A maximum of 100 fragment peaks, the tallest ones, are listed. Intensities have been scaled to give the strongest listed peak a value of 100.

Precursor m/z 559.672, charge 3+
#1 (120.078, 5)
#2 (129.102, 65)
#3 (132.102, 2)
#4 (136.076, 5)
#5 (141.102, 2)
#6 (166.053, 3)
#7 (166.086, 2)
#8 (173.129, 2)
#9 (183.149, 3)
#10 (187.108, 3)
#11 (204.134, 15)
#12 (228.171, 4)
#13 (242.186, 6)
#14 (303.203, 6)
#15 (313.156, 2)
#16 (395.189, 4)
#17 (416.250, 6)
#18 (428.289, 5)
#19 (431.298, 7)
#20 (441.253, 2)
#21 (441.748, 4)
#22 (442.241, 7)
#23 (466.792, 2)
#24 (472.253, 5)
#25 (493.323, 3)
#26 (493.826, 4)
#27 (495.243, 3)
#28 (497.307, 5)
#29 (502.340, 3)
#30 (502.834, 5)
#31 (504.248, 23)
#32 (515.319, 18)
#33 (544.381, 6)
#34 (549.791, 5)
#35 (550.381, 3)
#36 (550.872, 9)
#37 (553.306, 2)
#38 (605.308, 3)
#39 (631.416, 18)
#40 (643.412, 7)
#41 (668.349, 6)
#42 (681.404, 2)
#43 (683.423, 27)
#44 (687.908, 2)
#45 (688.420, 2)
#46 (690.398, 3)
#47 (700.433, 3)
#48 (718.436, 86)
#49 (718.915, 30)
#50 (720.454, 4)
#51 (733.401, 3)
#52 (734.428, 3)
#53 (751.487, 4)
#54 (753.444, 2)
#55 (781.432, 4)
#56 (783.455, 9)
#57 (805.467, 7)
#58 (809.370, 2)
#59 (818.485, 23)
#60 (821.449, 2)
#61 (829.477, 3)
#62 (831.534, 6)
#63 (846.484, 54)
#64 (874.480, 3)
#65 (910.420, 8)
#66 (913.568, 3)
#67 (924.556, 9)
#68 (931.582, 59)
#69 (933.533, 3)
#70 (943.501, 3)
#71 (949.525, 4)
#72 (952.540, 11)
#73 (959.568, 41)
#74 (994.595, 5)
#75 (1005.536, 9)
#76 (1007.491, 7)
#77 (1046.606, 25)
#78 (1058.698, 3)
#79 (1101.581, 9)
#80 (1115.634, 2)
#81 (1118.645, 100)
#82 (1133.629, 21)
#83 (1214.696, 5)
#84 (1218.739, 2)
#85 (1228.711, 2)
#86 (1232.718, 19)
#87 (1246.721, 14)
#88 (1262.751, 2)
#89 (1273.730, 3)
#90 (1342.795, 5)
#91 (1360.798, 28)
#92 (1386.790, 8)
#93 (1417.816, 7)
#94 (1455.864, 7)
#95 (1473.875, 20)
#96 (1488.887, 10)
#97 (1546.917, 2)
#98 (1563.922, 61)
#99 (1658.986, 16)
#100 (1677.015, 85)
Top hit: LKGRLDYLSSLKVKG
Reliability: very strong
Alternative assignments: nothing close
Bonds covered: 10 of 14; Source protein: Amino acid transporter heavy chain SLC3A2 (SLC3A2, P08195); Species: Homo sapiens; Order taken from the database: G3-D6, K14-G15
Identified fragments: immonium Y 136.076, b3-18^2 141.102, y2-17 187.108, y2 204.134, internal-KV 228.171, b2 242.186, y3 303.203, internal-SSLK 416.250, internal-SLKV 428.289, y4 431.298, internal-GRLD 442.241, y5 544.381, b5-18 550.381, y6 631.416, b6 683.423, b12^2 687.908, y7-18 700.433, a7 818.485, y8 831.534, b7 846.484, b8 959.568, y9 994.595, b9 1046.606, b10-18 1115.634, b10 1133.629, b11-18 1228.711, b11 1246.721, y12-18 1360.798, y13-18 1417.816, b13-18 1455.864, b13 1473.875, y14 1563.922, precursor 1677.015

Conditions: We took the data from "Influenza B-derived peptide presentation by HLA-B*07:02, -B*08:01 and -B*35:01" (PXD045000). The sample material stems from Homo sapiens. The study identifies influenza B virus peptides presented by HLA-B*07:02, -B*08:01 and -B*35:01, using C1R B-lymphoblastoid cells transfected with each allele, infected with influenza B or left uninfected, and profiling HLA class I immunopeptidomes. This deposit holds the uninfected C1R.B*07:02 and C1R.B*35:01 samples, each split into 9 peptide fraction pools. The spectra come from peptides that were not subjected to protease digestion. Which instrument? Q Exactive.